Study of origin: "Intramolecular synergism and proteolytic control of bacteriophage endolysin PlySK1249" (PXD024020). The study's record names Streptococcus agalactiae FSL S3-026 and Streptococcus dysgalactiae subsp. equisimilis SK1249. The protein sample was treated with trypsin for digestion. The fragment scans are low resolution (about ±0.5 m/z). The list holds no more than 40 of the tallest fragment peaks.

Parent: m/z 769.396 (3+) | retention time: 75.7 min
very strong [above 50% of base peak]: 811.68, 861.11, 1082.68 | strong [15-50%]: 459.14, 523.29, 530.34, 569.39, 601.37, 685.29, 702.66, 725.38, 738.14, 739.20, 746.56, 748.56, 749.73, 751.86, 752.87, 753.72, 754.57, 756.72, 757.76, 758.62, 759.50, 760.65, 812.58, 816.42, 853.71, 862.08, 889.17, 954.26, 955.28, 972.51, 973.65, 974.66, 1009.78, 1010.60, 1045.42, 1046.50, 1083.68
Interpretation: DNVASVVFADNEPAYLAGIAAAK (90%)
Calculated mass: 2305.1590 Da
Bonds covered: 9 of 22
Residues the ladder does not order: D1-A4, S5-V6, D10-E12, P13-L16, G18-A20, A21-K23
Assigned peaks:
m/z 459.14: a5
m/z 523.29: y11²⁺
m/z 530.34: y6
m/z 601.37: y7
m/z 685.29: b7
m/z 702.66: y14²⁺
m/z 738.14: y15²⁺
m/z 811.68: y16²⁺
m/z 853.71: b16²⁺
m/z 861.11: y17²⁺
m/z 889.17: b17²⁺
m/z 954.26: y19²⁺
m/z 1009.78: b20²⁺
m/z 1045.42: y11 or b21²⁺